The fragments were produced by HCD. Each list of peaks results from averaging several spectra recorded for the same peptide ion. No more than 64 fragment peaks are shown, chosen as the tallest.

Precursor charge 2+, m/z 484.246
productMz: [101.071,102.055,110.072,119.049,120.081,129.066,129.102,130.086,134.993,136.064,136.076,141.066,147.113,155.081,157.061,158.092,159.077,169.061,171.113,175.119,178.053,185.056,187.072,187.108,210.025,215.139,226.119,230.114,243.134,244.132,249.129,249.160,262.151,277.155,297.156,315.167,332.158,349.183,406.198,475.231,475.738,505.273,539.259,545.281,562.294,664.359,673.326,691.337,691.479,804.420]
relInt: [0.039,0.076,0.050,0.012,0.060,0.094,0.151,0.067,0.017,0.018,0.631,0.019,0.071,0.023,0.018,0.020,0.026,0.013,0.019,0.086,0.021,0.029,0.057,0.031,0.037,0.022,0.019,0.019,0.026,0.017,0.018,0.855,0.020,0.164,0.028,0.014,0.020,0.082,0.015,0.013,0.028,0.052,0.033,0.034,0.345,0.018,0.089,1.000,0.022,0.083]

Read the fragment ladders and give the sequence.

Given a precursor m/z of 484.246 and a charge of 2+, the neutral mass equals 966.477 Da.

The y-ion series, read from the C-terminus, with a start of 19.018 (water plus a proton):
y1 175.119: +156.101 = R
y2 262.151: +87.032 = S
y3 349.183: +87.032 = S
y(n) 505.273: +156.090 = maybe R, or G + V; order not shown
y(n) 562.294: +57.021 = G
y(n) 691.337: +129.043 = E
y(n) 804.420: +113.083 = L/I
Gap between the last y ion and the whole peptide (MH+): 163.06 = Y

Here is the b series, read from the N-terminus and starting from a proton (1.007):
b2 277.155: +276.148 = maybe L/I + Y; order not shown
b3 406.198: +129.043 = E

Together the steps give YLEG<gap 156.090>SSR, with each open stretch written as its mass. Leu and Ile weigh the same, so both are written L.

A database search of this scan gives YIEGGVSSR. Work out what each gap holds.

156.090 = GV (calculated 156.090)
Calculated mass 966.477 Da; observed 966.477 Da.

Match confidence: near certain
Fragment matches:
m/z 102.06: immonium E
m/z 136.08: immonium Y
m/z 158.09: y1-NH3
m/z 159.08: int(EG-CO)
m/z 169.06: int(EG-H2O)
m/z 175.12: y1
m/z 187.07: int(EG)
m/z 187.11: int(VS)
m/z 215.14: int(IE-CO)
m/z 226.12: int(GVS-H2O)
m/z 243.13: int(IE)
m/z 244.13: int(GVS)
m/z 249.16: a2
m/z 262.15: y2
m/z 277.16: b2
m/z 332.16: y3-NH3
m/z 349.18: y3
m/z 406.20: b3
m/z 505.27: y5
m/z 562.29: y6
m/z 673.33: y7-H2O
m/z 691.34: y7
m/z 804.42: y8